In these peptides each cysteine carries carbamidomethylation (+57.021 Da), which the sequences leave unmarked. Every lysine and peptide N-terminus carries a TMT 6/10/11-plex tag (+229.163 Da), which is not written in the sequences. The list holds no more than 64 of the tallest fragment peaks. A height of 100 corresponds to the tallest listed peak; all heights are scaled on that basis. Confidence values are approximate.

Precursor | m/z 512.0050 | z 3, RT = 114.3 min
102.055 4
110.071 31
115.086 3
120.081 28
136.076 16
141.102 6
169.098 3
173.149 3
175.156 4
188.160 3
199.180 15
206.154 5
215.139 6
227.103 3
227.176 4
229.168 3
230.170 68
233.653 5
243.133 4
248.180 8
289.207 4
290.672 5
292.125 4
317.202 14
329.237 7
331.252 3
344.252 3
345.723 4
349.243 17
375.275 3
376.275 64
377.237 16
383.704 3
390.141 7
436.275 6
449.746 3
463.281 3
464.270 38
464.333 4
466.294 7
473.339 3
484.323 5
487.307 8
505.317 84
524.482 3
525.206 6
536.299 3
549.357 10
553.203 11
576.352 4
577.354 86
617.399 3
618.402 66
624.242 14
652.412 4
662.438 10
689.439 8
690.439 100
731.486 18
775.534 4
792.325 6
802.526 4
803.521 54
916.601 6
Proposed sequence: SFLLLILEK
Posterior probability: 99%
Modifications: only the fixed ones; Formula: C69[13C]8H130N12[15N]2O17; Error: -1.0 ppm; Bonds covered: 8 of 8; Stretches of unproven order: none
Fragment ions:
102.055 4 imm(E)
110.071 31 ?
115.086 3 ?
120.081 28 imm(F)
136.076 16 ?
141.102 6 ?
169.098 3 ?
173.149 3 ?
175.156 4 ?
188.160 3 ?
199.180 15 int LL-CO
206.154 5 ?
215.139 6 int LE-CO
227.103 3 ?
227.176 4 int LL
229.168 3 ?
230.170 68 whole tag
233.653 5 ?
243.133 4 int LE
248.180 8 ?
289.207 4 a1
290.672 5 ?
292.125 4 ?
317.202 14 b1
329.237 7 ?
331.252 3 ?
344.252 3 ?
345.723 4 ?
349.243 17 ?
375.275 3 ?
376.275 64 y1
377.237 16 ?
383.704 3 ?
390.141 7 ?
436.275 6 a2
449.746 3 ?
463.281 3 ?
464.270 38 b2
464.333 4 ?
466.294 7 ?
473.339 3 ?
484.323 5 ?
487.307 8 y2-H2O
505.317 84 y2
524.482 3 ?
525.206 6 ?
536.299 3 ?
549.357 10 a3
553.203 11 ?
576.352 4 ?
577.354 86 b3
617.399 3 ?
618.402 66 y3
624.242 14 ?
652.412 4 ?
662.438 10 a4
689.439 8 ?
690.439 100 b4
731.486 18 y4
775.534 4 ?
792.325 6 ?
802.526 4 ?
803.521 54 b5
916.601 6 b6

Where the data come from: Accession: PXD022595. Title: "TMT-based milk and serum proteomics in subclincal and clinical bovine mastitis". This sample is of Bos taurus origin. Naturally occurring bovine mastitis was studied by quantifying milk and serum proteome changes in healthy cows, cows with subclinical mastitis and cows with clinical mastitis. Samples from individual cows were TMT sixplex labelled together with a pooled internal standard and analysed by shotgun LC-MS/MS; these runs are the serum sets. The peptides result from digestion with trypsin. Mass spectrometer used: Q Exactive.